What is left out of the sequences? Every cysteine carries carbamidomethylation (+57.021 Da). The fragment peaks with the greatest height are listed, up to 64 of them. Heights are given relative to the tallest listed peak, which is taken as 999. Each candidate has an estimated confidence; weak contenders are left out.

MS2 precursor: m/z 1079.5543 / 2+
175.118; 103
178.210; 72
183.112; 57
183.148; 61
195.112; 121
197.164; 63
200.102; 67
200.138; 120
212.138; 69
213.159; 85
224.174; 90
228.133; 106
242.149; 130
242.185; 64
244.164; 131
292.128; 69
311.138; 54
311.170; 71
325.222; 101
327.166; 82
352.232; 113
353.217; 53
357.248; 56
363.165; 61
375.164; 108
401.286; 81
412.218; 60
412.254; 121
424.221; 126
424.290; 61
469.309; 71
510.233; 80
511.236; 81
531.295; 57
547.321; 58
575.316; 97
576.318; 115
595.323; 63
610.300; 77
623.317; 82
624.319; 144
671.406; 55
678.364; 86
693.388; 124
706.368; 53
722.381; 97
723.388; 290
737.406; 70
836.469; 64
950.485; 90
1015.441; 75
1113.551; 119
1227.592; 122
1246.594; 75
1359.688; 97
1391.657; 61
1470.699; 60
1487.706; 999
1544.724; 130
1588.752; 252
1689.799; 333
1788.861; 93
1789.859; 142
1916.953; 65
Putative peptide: KIQVTTPYNYQEYELLR (secure)
Mods: none | Elemental formula: C99H152N24O30 | Calculated monoisotopic mass: 2157.1106 Da | Error: -7.7 ppm | Explained intensity: 49% | Bonds covered: 11 of 16 | From protein: HEAT repeat domain-containing protein (Fjoh_2446, A5FH44) | Residues whose order the peaks leave open: K1-I2, P7-Y8, Q11-E12, Y13-E14
Peak annotations:
175.118  y1
200.138  int(QV-CO)
224.174  b2-H2O
228.133  int(QV)
242.149  int(IQ)
242.185  b2
292.128  int(YQ)
352.232  b3-H2O
353.217  b3-NH3
375.164  int(PYN)
401.286  y3
469.309  b4
671.406  b6
693.388  y5
950.485  y7
1113.551  y8
1227.592  y9
1487.706  y11
1588.752  y12
1689.799  y13
1788.861  y14
1789.859  y14 isotope

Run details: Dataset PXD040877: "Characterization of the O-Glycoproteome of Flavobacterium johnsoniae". organism=Flavobacterium johnsoniae UW101. Proteins were proteolysed with trypsin. Spectra from Orbitrap Fusion Lumos.